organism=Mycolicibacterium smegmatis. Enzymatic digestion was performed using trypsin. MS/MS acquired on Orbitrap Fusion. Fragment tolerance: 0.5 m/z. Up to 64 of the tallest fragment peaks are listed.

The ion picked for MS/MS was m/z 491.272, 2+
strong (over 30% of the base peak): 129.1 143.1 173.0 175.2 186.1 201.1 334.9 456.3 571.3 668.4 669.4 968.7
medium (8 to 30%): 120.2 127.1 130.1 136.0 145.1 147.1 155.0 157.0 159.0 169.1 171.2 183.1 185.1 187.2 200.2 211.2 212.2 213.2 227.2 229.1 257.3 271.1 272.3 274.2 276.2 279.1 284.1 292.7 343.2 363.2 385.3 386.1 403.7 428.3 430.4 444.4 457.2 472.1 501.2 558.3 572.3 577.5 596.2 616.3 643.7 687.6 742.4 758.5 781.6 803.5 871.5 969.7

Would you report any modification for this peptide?
No modification to report.

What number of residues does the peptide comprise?
Residue count: 9.

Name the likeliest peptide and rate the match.
AELPDAPIR (near certain)

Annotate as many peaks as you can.
175.2 y1; 385.3 y3; 456.3 y4; 571.3 y5; 668.4 y6; 334.9 y6++; 781.6 y7; 201.1 b2; 183.1 b2-H2O; 173.0 a2; 457.2 y4 13C; 572.3 y5 13C; 669.4 y6 13C

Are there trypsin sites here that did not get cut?
None present.

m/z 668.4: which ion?
For m/z 668.4, the assignment is y6: the last 6 residues (PDAPIR), charge 1+.

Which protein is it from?
Pyridoxal phosphate homeostasis protein (MSMEG_4220, A0R009), residues 93 to 101 (not unique: other genes encoding it, 1).